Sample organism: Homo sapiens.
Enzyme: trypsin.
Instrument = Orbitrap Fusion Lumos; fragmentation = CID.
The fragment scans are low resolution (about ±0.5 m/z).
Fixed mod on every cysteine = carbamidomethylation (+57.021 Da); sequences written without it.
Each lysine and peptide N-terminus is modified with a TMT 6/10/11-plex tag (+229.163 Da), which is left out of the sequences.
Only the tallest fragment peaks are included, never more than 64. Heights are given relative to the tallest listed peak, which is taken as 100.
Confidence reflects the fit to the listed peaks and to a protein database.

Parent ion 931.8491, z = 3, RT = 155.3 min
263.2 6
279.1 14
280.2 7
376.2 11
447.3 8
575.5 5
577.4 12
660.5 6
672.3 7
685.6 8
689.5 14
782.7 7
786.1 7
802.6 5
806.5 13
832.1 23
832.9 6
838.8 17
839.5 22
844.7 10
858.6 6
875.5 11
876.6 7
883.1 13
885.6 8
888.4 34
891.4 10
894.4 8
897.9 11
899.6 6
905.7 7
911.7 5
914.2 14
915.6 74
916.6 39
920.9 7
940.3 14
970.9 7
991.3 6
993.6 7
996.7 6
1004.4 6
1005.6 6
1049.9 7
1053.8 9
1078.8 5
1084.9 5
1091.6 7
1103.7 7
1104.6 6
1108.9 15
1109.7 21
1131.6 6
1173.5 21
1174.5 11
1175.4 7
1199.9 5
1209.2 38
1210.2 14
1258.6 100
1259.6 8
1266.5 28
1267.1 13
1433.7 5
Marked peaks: y1 +K = 376.2; y2 +A = 447.3; y3 +Q = 575.5; y4 +N = 689.5; y5 +W = 875.5; y7 +DL = 1103.7; y11^2+ = 786.1; y13^2+ +PN = 891.4; y14^2+ +P = 940.3; y15^2+ +L = 996.7; y19^2+ = 1209.2; b3 +FSL = 577.4; b5 +PQ = 802.6; b6 +L = 915.6; b8 +PP = 1109.7; b11 +NPL = 1433.7; y5-17 = 858.6; b8-18 = 1091.6; y5 iso1 = 876.6; b6 iso1 = 916.6; y7 iso1 = 1104.6
Rank 1: FSLPQLPPNPLEQDLWNQAK (very high)
Modifications: only the fixed ones | Calculated monoisotopic mass: 2792.5267 Da | Matched intensity: 36% | Observed mass: 2792.525 Da | Stretches of unproven order: S2-L3, P4-Q5, P10-L11, E12-Q13, D14-L15